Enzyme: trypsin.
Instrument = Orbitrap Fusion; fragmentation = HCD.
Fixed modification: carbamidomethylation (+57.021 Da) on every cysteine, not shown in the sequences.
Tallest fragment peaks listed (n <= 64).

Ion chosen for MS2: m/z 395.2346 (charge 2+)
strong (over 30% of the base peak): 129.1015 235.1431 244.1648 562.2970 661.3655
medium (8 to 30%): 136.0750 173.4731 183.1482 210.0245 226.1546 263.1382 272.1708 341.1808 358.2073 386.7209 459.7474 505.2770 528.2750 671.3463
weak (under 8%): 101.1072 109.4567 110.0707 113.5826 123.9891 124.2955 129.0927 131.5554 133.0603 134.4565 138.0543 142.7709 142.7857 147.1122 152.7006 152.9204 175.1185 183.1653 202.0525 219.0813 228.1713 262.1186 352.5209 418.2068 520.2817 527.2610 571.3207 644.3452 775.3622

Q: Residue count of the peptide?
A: Peptide length = 7 residues.

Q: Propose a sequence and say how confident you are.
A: KVGFNPK - 0.99

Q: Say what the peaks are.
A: a1+ at 101.1072 | y1-H2O+ at 129.1015 | y1+ at 147.1122 | y2-H2O+ at 226.1546 | b2+ at 228.1713 | y2+ at 244.1648 | FN internal at 262.1186 | y3-NH3+ at 341.1808 | y3+ at 358.2073 | precursor-NH3++ at 386.7209 | VGFN internal at 418.2068 | y4+ at 505.2770 | y5+ at 562.2970 | y6-NH3+ at 644.3452 | y6+ at 661.3655